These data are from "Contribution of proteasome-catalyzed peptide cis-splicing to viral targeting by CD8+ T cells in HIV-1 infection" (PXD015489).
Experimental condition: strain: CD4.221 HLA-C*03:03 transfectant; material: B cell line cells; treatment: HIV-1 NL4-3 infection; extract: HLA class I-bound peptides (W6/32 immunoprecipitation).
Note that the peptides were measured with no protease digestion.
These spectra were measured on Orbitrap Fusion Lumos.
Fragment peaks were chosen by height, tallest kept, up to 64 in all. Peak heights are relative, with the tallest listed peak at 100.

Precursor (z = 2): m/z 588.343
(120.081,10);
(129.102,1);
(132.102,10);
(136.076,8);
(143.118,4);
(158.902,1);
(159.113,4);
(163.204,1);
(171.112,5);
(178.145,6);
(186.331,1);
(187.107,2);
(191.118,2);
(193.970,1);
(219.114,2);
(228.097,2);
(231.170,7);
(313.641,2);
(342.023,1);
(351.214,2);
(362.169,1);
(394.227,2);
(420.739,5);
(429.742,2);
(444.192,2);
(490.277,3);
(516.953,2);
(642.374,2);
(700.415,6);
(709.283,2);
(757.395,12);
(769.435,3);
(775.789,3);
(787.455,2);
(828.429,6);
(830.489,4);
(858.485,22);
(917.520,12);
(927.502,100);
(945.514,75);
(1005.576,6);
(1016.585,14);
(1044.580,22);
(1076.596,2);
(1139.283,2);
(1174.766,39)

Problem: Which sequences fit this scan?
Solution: VAYRPISASVL
Conf.: near certain, 99%
Next best: nothing close

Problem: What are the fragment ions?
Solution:
mz,ion
132.102,y(1)
231.170,y(2)
1005.576,y(9)
1076.596,y(10)
171.112,b(2)
490.277,b(4)
700.415,b(6)
787.455,b(7)
394.227,b(7)(2+)
858.485,b(8)
429.742,b(8)(2+)
945.514,b(9)
1044.580,b(10)
769.435,b(7)-H2O
420.739,b(8)-H2O(2+)
927.502,b(9)-H2O
143.118,a(2)
830.489,a(8)
917.520,a(9)
1016.585,a(10)
159.113,internal SV-CO
187.107,internal SV
136.076,imm(Y)

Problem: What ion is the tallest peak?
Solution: m/z 927.502 is due to b(9)-H2O, that is, the first 9 residues (VAYRPISAS), charge 1+ after loss of water.